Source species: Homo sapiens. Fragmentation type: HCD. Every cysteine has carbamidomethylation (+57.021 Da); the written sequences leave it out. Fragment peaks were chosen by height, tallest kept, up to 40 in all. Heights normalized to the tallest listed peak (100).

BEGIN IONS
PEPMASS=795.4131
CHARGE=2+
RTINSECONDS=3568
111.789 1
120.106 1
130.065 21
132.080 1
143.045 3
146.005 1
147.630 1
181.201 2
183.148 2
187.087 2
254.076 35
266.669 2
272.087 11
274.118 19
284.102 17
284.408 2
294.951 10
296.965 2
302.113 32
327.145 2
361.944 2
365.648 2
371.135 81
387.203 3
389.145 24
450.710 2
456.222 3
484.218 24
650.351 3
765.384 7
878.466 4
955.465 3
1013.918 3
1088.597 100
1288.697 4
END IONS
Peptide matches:
1. DWSIPILDFVEQK | very high
Modified residues: none; Molecular formula: C75H112N16O22; Error: -1.3 ppm; Intensity explained: 72%; Cleavages seen: 6 of 12; Species: Homo sapiens; Order not shown by the fragments: D1-W2, P5-I6, F9-K13
Labelled peaks: y5 (650.35), y6 +D (765.38), y7 +L (878.47), y9 +PI (1088.60), b2 +DW (302.11), b3 +S (389.15), b2-H2O (284.10), b3-H2O (371.14), b4-H2O (484.22), a2 (274.12), internal WSI (387.20)